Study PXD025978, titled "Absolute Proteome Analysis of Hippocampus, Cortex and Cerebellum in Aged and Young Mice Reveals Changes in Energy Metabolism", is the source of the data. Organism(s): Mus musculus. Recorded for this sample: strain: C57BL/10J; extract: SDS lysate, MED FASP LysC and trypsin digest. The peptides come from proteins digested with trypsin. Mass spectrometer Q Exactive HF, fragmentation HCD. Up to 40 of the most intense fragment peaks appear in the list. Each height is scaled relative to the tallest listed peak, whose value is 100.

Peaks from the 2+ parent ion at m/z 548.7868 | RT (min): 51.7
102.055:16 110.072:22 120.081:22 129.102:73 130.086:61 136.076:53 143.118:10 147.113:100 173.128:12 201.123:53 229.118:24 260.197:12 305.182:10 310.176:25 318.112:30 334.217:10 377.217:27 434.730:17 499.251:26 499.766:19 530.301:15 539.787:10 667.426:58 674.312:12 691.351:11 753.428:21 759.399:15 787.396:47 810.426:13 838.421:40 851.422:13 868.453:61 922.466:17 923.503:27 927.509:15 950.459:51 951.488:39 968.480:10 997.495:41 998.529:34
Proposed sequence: VEDSRSLYK
Reliability: 0.99
Alternative assignments: -
Modified residues: none
Molecular formula: C47H77N13O17
Theoretical neutral mass: 1095.5560 Da
Share of listed intensity explained: 64%
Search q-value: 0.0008
Source protein: Tenascin-R (Tnr, Q8BYI9)
Location: 1246-1254
Specificity: one end was not made by the enzyme
Residues whose order the peaks leave open: S4-S6
Peak annotations: 102.055 (imm E) | 129.102 (y1-H2O) | 130.086 (y1-NH3) | 136.076 (imm Y) | 147.113 (y1) | 201.123 (a2) | 229.118 (b2) | 310.176 (y2) | 377.217 (y6^2) | 434.730 (y7^2) | 499.251 (y8^2) | 674.312 (b6) | 753.428 (y6) | 759.399 (a7) | 787.396 (b7) | 851.422 (y7-NH3) | 868.453 (y7) | 922.466 (a8) | 950.459 (b8) | 997.495 (y8)